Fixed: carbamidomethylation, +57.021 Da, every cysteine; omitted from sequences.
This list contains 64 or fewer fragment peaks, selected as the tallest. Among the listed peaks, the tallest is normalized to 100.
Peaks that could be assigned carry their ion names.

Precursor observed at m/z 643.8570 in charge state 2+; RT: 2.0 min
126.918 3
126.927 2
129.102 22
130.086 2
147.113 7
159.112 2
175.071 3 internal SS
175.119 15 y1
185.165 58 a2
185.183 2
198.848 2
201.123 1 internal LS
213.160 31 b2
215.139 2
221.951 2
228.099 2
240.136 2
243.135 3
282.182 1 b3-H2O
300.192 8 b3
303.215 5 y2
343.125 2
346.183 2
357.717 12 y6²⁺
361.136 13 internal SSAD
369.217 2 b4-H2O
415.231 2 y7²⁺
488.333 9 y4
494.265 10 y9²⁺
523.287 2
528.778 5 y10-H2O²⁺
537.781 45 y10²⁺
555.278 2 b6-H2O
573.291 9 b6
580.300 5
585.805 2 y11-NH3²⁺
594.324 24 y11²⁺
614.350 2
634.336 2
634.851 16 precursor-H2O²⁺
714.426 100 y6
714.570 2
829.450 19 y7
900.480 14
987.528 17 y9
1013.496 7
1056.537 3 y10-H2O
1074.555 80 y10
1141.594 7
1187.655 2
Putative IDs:
1. VLSSADPEGKKR, probability 99%
Formula: C54H95N17O19
Cleavages seen: 8 of 11
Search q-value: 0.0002
Observed mass: 1285.699 Da
Order not shown by the fragments: S4-A5, P7-E8, G9-K10

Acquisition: Protease: trypsin. How were the ions fragmented? By HCD.